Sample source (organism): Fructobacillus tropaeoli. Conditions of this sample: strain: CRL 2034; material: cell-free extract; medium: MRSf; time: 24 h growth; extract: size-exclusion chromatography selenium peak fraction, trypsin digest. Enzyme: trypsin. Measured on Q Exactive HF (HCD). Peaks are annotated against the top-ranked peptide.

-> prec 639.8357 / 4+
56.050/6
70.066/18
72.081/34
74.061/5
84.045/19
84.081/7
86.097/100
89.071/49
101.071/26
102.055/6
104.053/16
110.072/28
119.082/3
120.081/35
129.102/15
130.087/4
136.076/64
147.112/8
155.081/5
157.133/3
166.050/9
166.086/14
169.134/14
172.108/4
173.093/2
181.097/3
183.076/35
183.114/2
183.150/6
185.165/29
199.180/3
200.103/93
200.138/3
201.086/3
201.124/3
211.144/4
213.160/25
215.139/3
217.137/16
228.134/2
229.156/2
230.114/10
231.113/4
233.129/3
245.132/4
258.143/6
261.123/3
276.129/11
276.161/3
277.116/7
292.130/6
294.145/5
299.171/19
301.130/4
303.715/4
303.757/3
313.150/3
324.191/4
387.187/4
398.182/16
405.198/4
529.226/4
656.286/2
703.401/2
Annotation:
147.11: y1
74.06: y1^2
405.20: y3
703.40: y6
200.10: b2
299.17: b3
129.10: y1-18
130.09: y1-17
258.14: y2-18
387.19: y3-18
183.08: b2-17
172.11: a2
183.15: PL-28 internal
185.17: VI-28 internal
200.14: QV-28 internal
211.14: PL internal
213.16: VI internal
217.14: IM-28 internal
228.13: QV internal
233.13: PY-28 internal
245.13: IM internal
261.12: PY internal
301.13: YH internal
398.18: PYH internal
529.23: MPYH internal
70.07: imm(P)
72.08: imm(V)
84.05: imm(E-18)
84.08: imm(K-17)
86.10: imm(L/I)
101.07: imm(Q)
102.06: imm(E)
104.05: imm(M)
110.07: imm(H)
120.08: imm(F)
136.08: imm(Y)
Best match: AQVIMPYHPLFDALQEGLKEEK
Est. probability: 0.60